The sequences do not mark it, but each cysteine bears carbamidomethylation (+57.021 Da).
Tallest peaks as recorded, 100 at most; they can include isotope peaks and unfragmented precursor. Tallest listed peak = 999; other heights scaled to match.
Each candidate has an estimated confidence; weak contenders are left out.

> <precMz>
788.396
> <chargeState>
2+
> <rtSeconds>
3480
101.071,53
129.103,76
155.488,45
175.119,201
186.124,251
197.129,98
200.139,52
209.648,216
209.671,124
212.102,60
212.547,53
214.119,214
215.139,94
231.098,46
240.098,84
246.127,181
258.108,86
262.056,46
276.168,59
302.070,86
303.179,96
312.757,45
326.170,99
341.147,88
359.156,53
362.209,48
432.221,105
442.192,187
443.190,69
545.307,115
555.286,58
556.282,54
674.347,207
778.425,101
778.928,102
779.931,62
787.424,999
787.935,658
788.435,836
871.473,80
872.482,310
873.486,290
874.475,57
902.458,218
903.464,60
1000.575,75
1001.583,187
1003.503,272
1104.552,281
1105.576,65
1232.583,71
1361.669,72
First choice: LTEQTTDLEIEQR
Confidence: 0.99
Molecular formula: C65H110N18O27
Bond coverage: 9 of 12
Organism: Liquorilactobacillus hordei
Peak annotations:
ion	m/z
imm(Q)	101.07
y1	175.12
b2-H2O	197.13
b2	215.14
y2	303.18
b3-H2O	326.17
internal TEQ-H2O	341.15
internal TEQ	359.16
y3	432.22
y4	545.31
b5-H2O	555.29
b6	674.35
b8	902.46
b8 M+1	903.46
y8	1003.50
y9	1104.55
y11	1361.67

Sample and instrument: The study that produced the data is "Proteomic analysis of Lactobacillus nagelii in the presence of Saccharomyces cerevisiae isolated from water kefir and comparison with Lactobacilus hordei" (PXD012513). Conditions of this sample: organism: Liquorilactobacillus hordei; strain: TMW 1.1822; material: whole culture cells; treatment: none (single culture); time: 10 hour; medium: water kefir medium. The peptides result from digestion with trypsin. These are HCD spectra acquired on Q Exactive HF.